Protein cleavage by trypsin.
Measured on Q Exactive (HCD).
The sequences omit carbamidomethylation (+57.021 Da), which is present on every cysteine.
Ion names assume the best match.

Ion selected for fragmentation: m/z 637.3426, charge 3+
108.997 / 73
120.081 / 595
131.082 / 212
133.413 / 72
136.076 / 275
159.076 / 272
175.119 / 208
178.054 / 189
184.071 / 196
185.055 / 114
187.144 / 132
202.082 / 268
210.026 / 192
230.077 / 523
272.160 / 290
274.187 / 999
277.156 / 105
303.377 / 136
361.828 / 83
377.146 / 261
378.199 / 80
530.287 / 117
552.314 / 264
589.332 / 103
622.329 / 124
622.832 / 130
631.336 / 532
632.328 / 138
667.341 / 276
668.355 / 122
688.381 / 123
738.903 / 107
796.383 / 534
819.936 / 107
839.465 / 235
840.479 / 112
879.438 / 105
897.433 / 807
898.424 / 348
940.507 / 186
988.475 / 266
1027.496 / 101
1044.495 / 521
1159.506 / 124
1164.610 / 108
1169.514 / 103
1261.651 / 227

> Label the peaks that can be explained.
175.119 = y1 +R; 274.187 = y2 +V; 589.332 = y5 +LSD; 839.465 = y7 +HL; 940.507 = y8 +T; 1164.610 = y10 +SH; 1261.651 = y11 +P; 631.336 = y11++; 819.936 = y14++ +YTI; 159.076 = b2 +SA; 272.160 = b3 +L; 530.287 = y9-H2O++; 622.329 = y11-H2O++; 131.082 = a2; 378.199 = int. LYT; 136.076 = Imm-Y; 622.832 = y11-H2O++ iso1

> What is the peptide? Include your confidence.
SALYTIPSHTHLLSDVR
Conf.: very strong
Other possibilities: none close
Probably mixed in: NDFTEDTIYR/2 at m/z 637.29, with 230.077 = b2; 377.146 = b3; 552.314 = y4; 667.341 = y5; 796.383 = y6; 897.433 = y7; 1044.495 = y8